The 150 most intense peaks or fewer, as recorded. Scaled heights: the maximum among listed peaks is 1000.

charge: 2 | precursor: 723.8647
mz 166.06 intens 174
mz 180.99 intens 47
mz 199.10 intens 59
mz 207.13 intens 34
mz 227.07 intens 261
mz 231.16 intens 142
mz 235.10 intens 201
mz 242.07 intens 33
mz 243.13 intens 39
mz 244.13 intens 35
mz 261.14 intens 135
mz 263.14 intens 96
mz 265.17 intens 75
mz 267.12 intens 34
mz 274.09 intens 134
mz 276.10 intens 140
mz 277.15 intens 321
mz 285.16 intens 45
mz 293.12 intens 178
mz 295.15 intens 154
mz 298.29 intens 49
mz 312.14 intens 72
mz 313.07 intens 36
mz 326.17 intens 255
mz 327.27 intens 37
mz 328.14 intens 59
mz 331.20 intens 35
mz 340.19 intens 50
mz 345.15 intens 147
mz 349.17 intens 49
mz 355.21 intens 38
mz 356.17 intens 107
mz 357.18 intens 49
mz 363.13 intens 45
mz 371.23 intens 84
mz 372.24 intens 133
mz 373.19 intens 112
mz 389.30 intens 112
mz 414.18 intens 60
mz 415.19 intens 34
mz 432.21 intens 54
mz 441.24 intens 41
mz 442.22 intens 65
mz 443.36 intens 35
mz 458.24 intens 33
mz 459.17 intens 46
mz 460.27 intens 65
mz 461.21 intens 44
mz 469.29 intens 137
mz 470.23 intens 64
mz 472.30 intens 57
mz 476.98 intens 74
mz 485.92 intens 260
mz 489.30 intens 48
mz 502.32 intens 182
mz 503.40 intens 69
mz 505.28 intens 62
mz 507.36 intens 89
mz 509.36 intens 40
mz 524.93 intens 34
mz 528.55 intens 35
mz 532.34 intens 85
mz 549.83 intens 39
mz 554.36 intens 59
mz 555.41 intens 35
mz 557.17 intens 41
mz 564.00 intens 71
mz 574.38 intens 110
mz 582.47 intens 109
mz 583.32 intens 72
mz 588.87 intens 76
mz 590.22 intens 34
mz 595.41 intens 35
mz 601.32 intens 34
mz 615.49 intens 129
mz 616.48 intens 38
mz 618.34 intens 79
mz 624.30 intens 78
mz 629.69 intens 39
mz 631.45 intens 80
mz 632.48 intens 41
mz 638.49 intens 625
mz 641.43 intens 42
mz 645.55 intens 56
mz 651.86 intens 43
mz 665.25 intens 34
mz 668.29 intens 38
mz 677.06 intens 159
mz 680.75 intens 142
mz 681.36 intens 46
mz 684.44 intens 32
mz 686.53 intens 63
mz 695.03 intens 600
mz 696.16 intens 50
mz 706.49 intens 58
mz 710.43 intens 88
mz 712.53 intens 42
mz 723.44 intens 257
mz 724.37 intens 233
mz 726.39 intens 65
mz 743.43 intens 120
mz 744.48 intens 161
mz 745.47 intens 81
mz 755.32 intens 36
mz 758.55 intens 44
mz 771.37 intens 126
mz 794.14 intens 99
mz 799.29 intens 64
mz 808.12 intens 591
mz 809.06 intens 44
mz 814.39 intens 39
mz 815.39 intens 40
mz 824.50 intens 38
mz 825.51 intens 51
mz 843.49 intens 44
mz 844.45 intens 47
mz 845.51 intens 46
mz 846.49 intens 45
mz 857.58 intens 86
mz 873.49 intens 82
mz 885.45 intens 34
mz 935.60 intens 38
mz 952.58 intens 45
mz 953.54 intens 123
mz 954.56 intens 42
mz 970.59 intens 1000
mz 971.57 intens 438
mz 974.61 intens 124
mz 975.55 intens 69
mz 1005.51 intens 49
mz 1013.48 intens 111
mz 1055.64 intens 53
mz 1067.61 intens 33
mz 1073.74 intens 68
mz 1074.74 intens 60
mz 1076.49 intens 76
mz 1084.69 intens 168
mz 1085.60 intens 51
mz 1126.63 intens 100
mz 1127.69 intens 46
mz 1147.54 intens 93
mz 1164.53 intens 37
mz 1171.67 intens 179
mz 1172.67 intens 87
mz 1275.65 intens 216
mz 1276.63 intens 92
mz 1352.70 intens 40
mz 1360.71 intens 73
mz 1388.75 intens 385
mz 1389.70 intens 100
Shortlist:
#1 GAFSNPEELLQNK [almost certain]
Modifications: none
Formula: C63H99N17O22
Precursor neutral mass: 1445.715 Da
Stretches of unproven order: G1-F3, N12-K13
Assignments:
y8	970.59
y8 isotope	971.57
y8++	485.92
y4	502.32
y10	1171.67
y9	1084.69
y6	744.48
b4-H2O	345.15
b3	276.10
y2	261.14
y3-NH3	372.24
y5	615.49
y8-NH3	953.54
y3	389.30
b6	574.38
y10 isotope	1172.67
y3-H2O	371.23
y7	873.49
y6 isotope	745.47
y4 isotope	503.40
b5-NH3	460.27
y9 isotope	1085.60
b5-H2O	459.17
y8-H2O	952.58
b4	363.13
y8-NH3 isotope	954.56
b8-NH3	815.39
b8-H2O	814.39
y5 isotope	616.48
y9-NH3	1067.61

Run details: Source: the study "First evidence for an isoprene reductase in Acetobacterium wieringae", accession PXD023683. Pooled cell aggregates bead-beaten, 30 kDa filter washed, FASP with DTT/iodoacetamide and trypsin; nanoLC C18 30 min gradient, Orbitrap Fusion Lumos positive ESI data-dependent acquisition, label-free. Experimental condition: organism: enrichment culture (Acetobacterium wieringae and Comamonas sp.); material: cells; medium: H2/bicarbonate minimal medium; treatment: isoprene; time: 10 days. Protein cleavage by trypsin. Instrument: Orbitrap Fusion Lumos (fragmentation by HCD). MS2 resolution: low (0.5 m/z tolerance).